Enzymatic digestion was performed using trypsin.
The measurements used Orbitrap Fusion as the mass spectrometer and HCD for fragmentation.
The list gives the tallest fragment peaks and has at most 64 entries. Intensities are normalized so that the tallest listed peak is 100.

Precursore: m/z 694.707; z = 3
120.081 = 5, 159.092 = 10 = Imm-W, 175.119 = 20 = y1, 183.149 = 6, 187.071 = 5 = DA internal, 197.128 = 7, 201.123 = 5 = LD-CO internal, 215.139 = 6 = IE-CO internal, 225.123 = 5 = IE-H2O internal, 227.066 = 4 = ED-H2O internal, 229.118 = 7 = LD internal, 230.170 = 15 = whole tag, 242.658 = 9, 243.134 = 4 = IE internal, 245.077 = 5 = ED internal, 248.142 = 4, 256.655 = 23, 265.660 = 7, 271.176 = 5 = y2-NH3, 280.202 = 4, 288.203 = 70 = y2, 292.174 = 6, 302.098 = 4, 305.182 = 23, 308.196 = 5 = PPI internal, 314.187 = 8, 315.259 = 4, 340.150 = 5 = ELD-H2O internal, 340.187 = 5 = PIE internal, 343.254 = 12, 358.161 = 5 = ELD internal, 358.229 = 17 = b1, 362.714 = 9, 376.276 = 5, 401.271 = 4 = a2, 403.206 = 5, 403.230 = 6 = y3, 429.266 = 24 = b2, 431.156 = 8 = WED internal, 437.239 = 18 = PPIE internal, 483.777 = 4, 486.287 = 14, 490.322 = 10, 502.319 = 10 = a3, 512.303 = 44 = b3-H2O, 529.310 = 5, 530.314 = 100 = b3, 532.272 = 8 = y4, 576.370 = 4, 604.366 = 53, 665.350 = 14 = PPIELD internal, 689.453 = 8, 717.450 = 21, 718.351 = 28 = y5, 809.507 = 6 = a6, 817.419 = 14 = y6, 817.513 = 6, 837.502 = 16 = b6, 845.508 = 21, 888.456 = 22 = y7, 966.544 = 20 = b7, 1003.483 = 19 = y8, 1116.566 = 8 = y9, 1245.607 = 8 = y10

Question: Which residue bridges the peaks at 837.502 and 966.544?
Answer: A gap of 129.042 fits glutamate (E), residue mass 129.043.

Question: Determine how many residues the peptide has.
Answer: 16 amino acid residues.

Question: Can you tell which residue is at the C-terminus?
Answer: It is arginine (R).

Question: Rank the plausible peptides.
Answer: (tmt)-QATPPIELDAVWEDIR
Certainty: 99%

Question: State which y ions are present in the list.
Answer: y1, y2, y3, y4, y5, y6, y7, y8, y9 and y10.

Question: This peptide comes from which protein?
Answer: Pre-mRNA processing factor 40 homolog A (Prpf40a, A0A8I5ZVY5), residues 815 to 830.

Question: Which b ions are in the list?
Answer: b1, b2, b3, b6 and b7.

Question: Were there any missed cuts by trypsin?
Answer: Count: 0.